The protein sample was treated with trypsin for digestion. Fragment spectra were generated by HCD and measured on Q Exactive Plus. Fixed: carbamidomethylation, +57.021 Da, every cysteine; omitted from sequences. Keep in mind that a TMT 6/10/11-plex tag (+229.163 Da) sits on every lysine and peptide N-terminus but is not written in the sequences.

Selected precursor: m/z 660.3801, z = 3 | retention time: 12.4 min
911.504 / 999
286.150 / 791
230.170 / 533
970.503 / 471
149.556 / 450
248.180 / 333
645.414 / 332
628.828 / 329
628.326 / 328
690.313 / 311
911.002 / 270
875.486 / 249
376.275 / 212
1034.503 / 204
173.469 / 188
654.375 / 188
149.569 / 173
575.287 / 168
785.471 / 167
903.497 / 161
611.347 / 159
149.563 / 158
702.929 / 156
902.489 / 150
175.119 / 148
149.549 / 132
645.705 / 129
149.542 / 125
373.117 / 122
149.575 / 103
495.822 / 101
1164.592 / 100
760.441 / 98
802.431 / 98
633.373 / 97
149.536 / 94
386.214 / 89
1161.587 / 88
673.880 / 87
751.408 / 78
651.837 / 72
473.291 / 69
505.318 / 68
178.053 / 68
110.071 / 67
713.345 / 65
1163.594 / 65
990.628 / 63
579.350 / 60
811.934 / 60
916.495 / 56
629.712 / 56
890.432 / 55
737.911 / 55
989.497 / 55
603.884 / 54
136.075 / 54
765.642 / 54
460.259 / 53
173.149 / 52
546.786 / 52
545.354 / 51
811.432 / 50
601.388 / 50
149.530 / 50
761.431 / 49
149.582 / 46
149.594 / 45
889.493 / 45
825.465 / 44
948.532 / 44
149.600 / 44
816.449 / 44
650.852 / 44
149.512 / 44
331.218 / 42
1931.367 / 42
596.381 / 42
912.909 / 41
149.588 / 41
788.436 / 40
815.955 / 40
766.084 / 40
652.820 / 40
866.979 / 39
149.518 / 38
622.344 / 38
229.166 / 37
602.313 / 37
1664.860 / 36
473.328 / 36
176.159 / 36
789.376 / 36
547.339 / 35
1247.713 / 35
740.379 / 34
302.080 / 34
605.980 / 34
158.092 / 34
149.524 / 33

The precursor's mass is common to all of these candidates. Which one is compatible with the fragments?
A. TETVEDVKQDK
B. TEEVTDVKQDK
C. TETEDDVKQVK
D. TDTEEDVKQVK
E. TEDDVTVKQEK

(E)
Per candidate, the matched b and y ions number 5 for A, 5 for B, 5 for C, 3 for D and 19 for E.

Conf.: 0.99
Ion assignments:
230.17 → intact tag
645.41 → y7^2+
690.31 → b4
376.28 → y1
654.38 → precursor-18^3+
575.29 → b3
702.93 → y8^2+
495.82 → y4^2+
760.44 → y9^2+
802.43 → b10^2+
633.37 → y3
673.88 → b8^2+
505.32 → y2
990.63 → y4
890.43 → b6
737.91 → b9^2+
989.50 → b7
460.26 → b2
545.35 → y5^2+
816.45 → y10-17^2+
331.22 → b1
815.96 → y10-18^2+
789.38 → b5